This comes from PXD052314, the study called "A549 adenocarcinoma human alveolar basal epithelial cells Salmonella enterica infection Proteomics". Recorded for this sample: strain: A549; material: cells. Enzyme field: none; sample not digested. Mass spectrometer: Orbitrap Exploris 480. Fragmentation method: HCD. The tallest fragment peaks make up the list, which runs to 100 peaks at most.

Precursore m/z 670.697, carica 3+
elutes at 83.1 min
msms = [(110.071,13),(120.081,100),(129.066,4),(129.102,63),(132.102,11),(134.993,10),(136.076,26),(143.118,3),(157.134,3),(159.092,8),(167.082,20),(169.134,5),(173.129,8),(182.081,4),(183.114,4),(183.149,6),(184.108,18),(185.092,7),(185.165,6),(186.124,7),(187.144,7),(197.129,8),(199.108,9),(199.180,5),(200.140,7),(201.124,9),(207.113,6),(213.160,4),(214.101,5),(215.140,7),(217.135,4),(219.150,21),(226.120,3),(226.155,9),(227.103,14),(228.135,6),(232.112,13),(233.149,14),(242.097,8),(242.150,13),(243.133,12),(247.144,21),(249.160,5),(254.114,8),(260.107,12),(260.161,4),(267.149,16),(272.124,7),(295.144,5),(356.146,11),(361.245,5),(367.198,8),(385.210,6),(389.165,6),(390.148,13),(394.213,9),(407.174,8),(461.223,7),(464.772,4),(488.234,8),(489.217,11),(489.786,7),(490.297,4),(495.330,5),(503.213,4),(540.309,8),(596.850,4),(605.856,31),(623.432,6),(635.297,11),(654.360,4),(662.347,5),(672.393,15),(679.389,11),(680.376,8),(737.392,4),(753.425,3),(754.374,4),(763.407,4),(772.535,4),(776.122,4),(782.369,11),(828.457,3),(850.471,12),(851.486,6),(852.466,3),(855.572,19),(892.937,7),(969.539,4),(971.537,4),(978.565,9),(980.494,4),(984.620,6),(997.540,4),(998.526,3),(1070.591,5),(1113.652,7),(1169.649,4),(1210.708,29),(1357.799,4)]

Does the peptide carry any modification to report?
No, none to report.

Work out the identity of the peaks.
132.102 = y1 +I; 233.149 = y2 +T; 361.245 = y3 +K; 855.572 = y8; 984.620 = y9 +E; 1113.652 = y10 +E; 1210.708 = y11 +P; 605.856 = y11 2+; 679.389 = y12 2+ +F; 260.107 = b2 +QM; 407.174 = b3 +F; 215.140 = y2-H2O; 596.850 = y11-H2O 2+; 242.097 = b2-H2O; 389.165 = b3-H2O; 390.148 = b3-NH3; 488.234 = b4-H2O; 489.217 = b4-NH3; 635.297 = b5-H2O; 782.369 = b6-H2O; 232.112 = a2; 356.146 = internal PEE; 394.213 = internal FVF; 495.330 = internal PKVGI; 503.213 = internal FPEE; 120.081 = immonium F

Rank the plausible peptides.
1) QMFVFFPEEPKVGIKTI, probability 99%

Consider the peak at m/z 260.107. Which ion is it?
That's b2 at m/z 260.107, in other words the first 2 residues (QM), charge 1+.